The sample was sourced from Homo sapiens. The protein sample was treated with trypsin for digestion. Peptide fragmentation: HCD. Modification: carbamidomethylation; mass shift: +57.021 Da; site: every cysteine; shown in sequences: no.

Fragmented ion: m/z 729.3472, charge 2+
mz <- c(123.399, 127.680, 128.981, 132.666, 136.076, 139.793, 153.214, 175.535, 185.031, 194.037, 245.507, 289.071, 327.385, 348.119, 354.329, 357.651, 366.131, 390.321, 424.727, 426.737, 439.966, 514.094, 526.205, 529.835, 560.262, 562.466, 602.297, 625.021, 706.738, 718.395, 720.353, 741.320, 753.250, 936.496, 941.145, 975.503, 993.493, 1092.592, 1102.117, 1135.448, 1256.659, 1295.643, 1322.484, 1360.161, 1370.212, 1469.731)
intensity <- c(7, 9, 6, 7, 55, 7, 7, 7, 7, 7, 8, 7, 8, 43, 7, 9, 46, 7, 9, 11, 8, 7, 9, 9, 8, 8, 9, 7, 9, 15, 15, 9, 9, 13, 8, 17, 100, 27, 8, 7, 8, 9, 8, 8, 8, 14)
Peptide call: SN[Deamidated]YVQRFHYSR (confidence 55%)
Neutral mass: 1456.680 Da
Fragment ions:
m/z 136.076: imm Y
m/z 348.119: b3-H2O
m/z 366.131: b3
m/z 720.353: p-H2O²⁺
m/z 975.503: y7-H2O
m/z 993.493: y7